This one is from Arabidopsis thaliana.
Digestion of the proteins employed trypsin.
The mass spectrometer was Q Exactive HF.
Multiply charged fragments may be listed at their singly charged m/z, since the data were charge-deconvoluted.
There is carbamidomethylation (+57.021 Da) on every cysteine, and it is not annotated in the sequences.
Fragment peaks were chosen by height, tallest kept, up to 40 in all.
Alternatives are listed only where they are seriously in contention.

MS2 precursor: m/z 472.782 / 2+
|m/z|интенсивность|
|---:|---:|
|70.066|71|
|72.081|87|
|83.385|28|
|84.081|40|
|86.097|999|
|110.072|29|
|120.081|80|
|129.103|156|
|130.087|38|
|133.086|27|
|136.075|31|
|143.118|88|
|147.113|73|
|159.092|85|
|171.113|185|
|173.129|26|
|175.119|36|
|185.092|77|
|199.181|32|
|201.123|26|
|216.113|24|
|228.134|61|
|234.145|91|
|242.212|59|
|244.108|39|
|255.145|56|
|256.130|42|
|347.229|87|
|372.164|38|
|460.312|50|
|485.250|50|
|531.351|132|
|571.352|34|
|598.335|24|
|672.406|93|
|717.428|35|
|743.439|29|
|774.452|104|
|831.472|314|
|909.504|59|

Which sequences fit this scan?
1. LGGWALLSK - 99%

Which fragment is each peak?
{"84.081": "imm(K-NH3)", "86.097": "imm(L/I)", "129.103": "y1-H2O", "130.087": "y1-NH3", "143.118": "a2", "147.113": "y1", "159.092": "imm(W)", "171.113": "b2", "173.129": "int. LS-CO", "201.123": "int. LS", "216.113": "int. GW-CO", "228.134": "b3", "234.145": "y2", "244.108": "int. GW", "347.229": "y3", "372.164": "int. GGWA", "460.312": "y4", "485.250": "b5", "531.351": "y5", "598.335": "b6", "717.428": "y6", "774.452": "y7", "831.472": "y8"}

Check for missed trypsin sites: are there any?
None were missed.

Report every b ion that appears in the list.
b2, b3, b5 and b6.

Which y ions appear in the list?
y1, y2, y3, y4, y5, y6, y7 and y8.